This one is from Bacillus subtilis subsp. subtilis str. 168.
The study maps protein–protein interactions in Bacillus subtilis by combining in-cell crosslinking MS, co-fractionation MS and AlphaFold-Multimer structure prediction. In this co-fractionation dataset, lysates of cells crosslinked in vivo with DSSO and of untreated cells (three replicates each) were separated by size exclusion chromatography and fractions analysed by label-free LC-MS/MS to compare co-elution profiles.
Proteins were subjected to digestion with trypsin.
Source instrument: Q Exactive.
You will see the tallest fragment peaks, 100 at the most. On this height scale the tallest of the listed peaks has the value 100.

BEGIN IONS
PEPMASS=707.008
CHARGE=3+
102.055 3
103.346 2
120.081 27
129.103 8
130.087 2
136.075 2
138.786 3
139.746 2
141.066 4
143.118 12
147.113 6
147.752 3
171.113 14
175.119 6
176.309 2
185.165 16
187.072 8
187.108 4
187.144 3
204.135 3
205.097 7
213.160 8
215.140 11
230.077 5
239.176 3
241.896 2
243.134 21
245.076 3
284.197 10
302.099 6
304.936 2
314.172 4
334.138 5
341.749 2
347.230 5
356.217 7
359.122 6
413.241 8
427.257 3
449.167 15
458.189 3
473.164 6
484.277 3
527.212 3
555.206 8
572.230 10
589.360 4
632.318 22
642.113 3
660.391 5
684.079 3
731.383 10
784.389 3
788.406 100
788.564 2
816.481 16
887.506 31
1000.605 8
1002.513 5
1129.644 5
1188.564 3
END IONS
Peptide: NDENVLVFGEDVGVN[Ammonia-loss]GGVFR
ID confidence: 70%
Fragment ions: 102.055 immonium E, 120.081 immonium F, 175.119 y1+, 185.165 internal VL-CO, 187.072 internal GE, 205.097 internal FG, 213.160 internal VL, 230.077 b2+, 245.076 internal DE, 302.099 internal GED, 334.138 internal FGE, 359.122 b3+, 449.167 internal FGED, 458.189 internal DENV, 473.164 b4+, 555.206 b5-NH3+, 572.230 b5+, 632.318 y6+, 731.383 y7+, 784.389 b7+, 788.406 y8+, 1002.513 y10+, 1188.564 y12+